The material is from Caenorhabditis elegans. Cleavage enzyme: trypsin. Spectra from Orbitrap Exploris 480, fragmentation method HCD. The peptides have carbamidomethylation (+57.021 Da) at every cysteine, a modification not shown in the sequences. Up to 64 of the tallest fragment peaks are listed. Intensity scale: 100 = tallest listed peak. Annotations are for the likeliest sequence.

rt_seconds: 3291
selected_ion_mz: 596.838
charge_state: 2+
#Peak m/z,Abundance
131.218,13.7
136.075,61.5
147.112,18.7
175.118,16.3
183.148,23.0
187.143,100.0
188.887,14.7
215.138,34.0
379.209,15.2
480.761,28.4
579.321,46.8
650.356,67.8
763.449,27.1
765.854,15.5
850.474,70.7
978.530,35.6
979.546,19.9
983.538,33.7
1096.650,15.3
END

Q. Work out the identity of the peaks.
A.
- 175.118: y1
- 379.209: y3
- 579.321: y5
- 650.356: y6
- 763.449: y7
- 850.474: y8
- 978.530: y9
- 215.138: b2
- 480.761: y9-H2O²⁺
- 187.143: a2

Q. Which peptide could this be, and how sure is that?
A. TLQSLASIFGR, firm, 99%